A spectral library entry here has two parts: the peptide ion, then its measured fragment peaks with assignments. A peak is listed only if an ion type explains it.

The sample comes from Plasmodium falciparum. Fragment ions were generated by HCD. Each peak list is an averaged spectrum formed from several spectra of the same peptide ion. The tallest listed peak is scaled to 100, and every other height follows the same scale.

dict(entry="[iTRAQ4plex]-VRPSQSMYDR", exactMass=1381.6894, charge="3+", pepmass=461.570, mz_array=[136.076, 145.109, 157.098, 157.109, 158.093, 175.120, 185.093, 191.086, 200.644, 216.184, 219.081, 244.179, 273.121, 279.099, 283.682, 290.147, 356.716, 383.254, 391.227, 400.233, 400.279, 436.184, 453.211, 455.569, 455.899, 456.748, 465.753, 492.217, 566.356, 567.339, 570.269, 584.252, 584.366, 604.799, 671.284, 684.429, 712.425, 771.462, 781.447, 782.318, 782.439, 799.346, 799.457, 902.503, 930.500, 983.428], intensity_array=[47.71, 20.91, 4.73, 3.99, 17.30, 100.00, 3.90, 5.60, 7.05, 3.79, 4.17, 4.28, 13.18, 6.80, 5.82, 7.88, 13.69, 26.31, 8.13, 29.53, 4.74, 5.97, 31.00, 9.07, 14.74, 4.24, 9.45, 1.84, 3.96, 10.01, 7.28, 20.31, 7.15, 19.23, 33.98, 3.68, 5.82, 6.12, 7.90, 8.13, 3.95, 2.87, 10.81, 7.00, 6.86, 8.88], ann=["Y immonium", "tag ion", "internal PS-CO", "y1-H2O", "y1-NH3", "y1", "internal PS", "internal SM-CO", "b2²⁺", "a1", "internal SM", "b1", "y2-NH3", "internal YD", "b4-H2O²⁺", "y2", "b5²⁺", "b2-NH3", "b6-H2O²⁺", "b6²⁺", "b2", "y3-NH3", "y3", "prec-H2O³⁺", "prec-NH3³⁺", "b7-H2O²⁺", "b7²⁺", "y8²⁺", "b4-H2O", "b4-NH3", "y9²⁺", "y4", "b4", "b9²⁺", "y5", "a5", "b5", "a6", "b6-H2O", "y6-NH3", "b6-H2O+i", "y6", "b6", "a7", "b7", "y8"])
Confidence: firm, 99%

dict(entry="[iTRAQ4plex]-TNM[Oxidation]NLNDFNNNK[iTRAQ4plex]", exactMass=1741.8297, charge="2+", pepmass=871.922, mz_array=[218.161, 246.158, 291.214, 360.200, 405.262, 443.235, 519.298, 621.266, 670.357, 780.412, 839.918, 840.422], intensity_array=[50.87, 52.36, 100.00, 53.53, 59.82, 84.07, 75.05, 82.55, 74.25, 86.47, 74.84, 85.60], ann=["a1", "b1", "y1", "b2", "y2", "b3-CH4SO", "y3", "b4", "b5-CH4SO", "y5", "prec-CH4SO²⁺", "prec-CH4SO²⁺+i"])
Confidence: firm, 99%

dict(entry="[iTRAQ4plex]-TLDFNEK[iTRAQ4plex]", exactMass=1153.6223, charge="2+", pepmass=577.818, mz_array=[145.109, 218.163, 246.157, 291.214, 359.239, 402.245, 420.256, 456.257, 474.267, 534.300, 568.814, 569.305, 593.339, 621.335, 664.344, 681.368, 735.379, 779.371, 796.396, 864.421, 909.479], intensity_array=[49.65, 18.96, 14.46, 73.65, 4.76, 21.46, 17.75, 4.05, 85.85, 35.04, 26.41, 20.50, 6.78, 11.54, 5.15, 100.00, 11.58, 2.88, 44.68, 12.85, 45.08], ann=["tag ion", "a1", "b1", "y1", "b2", "y2-H2O", "y2", "b3-H2O", "b3", "y3", "prec-H2O²⁺", "prec-NH3²⁺", "a4", "b4", "y4-NH3", "y4", "b5", "y5-NH3", "y5", "b6", "y6"])
Confidence: firm, 99%

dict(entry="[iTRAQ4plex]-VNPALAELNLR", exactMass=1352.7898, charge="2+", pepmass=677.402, mz_array=[141.102, 145.108, 158.092, 169.097, 175.119, 185.128, 200.139, 201.087, 212.103, 215.139, 216.182, 228.134, 243.134, 244.178, 271.177, 282.181, 283.140, 288.204, 330.226, 358.221, 385.220, 402.247, 455.274, 482.260, 498.315, 498.796, 515.330, 526.311, 595.346, 611.401, 639.396, 644.373, 668.394, 668.894, 698.389, 710.436, 715.411, 828.495, 839.469, 899.531, 979.561, 996.584, 1093.605, 1110.627], intensity_array=[3.45, 35.57, 3.33, 4.19, 14.66, 1.36, 2.49, 2.23, 5.52, 2.29, 16.16, 3.49, 1.89, 19.04, 2.67, 2.84, 4.22, 3.60, 4.09, 24.56, 4.10, 6.67, 6.61, 4.02, 4.94, 3.24, 27.35, 25.09, 1.94, 3.45, 15.30, 12.87, 2.33, 3.69, 1.62, 6.13, 33.97, 25.67, 7.67, 15.53, 4.05, 100.00, 4.71, 53.92], ann=["internal PA-CO", "tag ion", "y1-NH3", "internal PA", "y1", "internal AL", "internal LN-CO", "internal AE", "internal NP", "internal EL-CO", "a1", "internal LN", "internal EL", "b1", "y2-NH3", "internal PAL", "internal NPA", "y2", "a2", "b2", "y3-NH3", "y3", "b3", "internal PALAE", "a4", "y9²⁺", "y4", "b4", "internal PALAEL", "a5", "b5", "y5", "prec-H2O²⁺", "prec-NH3²⁺", "y6-NH3", "b6", "y6", "y7", "b7", "y8", "y9-NH3", "y9", "y10-NH3", "y10"])
Confidence: firm, 99%

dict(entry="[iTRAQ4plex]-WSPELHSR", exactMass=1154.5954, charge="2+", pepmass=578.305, mz_array=[145.109, 158.092, 175.118, 225.098, 227.102, 251.150, 262.151, 303.193, 331.189, 340.185, 382.183, 390.224, 399.210, 418.221, 447.733, 477.247, 495.266, 512.294, 564.278, 569.298, 616.321, 623.323, 641.337, 644.315, 720.378, 721.361, 729.404, 738.389, 757.400, 807.411, 808.396, 825.421, 866.462, 894.457, 981.492], intensity_array=[22.00, 3.16, 7.80, 3.39, 2.44, 4.24, 3.68, 2.43, 10.34, 1.48, 2.95, 2.52, 9.23, 5.54, 1.91, 2.39, 2.76, 38.48, 4.03, 32.59, 3.31, 1.87, 7.14, 21.84, 3.70, 7.33, 2.74, 77.55, 11.12, 6.92, 7.37, 100.00, 1.88, 2.95, 2.62], ann=["tag ion", "y1-NH3", "y1", "internal HS", "internal PE", "internal LH", "y2", "a1", "b1", "internal PEL", "y3-NH3", "a2", "y3", "b2", "b6²⁺", "internal PELH", "y4-NH3", "y4", "internal PELHS", "prec-H2O²⁺", "a4", "y5-H2O", "y5", "b4", "y6-H2O", "y6-NH3", "a5", "y6", "b5", "y7-H2O", "y7-NH3", "y7", "a6", "b6", "b7"])
Confidence: firm, 99%

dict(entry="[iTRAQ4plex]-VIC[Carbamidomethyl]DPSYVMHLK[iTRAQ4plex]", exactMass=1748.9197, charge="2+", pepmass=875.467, mz_array=[110.072, 133.043, 136.076, 145.108, 167.082, 185.092, 216.182, 223.155, 244.178, 251.150, 269.107, 276.065, 291.215, 329.267, 330.145, 348.156, 357.263, 368.175, 382.192, 404.300, 447.225, 489.300, 517.294, 541.359, 578.264, 632.321, 672.401, 715.324, 771.469, 961.459, 979.467, 1078.538, 1118.617], intensity_array=[31.10, 1.47, 14.89, 72.02, 1.65, 2.98, 26.44, 4.32, 51.42, 5.57, 3.66, 3.53, 100.00, 3.84, 3.39, 4.46, 22.49, 1.82, 3.72, 56.93, 8.76, 5.99, 9.99, 45.73, 6.44, 69.58, 32.35, 14.95, 11.78, 6.35, 8.10, 9.48, 67.09], ann=["H immonium", "C(cam) immonium", "Y immonium", "tag ion", "internal PS-H2O", "internal PS", "a1", "internal HL-CO", "b1", "internal HL", "internal MH", "internal C[Carbamidomethyl]D", "y1", "a2", "internal PSY-H2O", "internal PSY", "b2", "internal VMH", "internal MHL", "y2", "internal PSYV", "a3", "b3", "y3", "internal PSYVM", "b4", "y4", "internal PSYVMH", "y5", "b7-H2O", "b7", "b8", "y8"])
Confidence: firm, 99%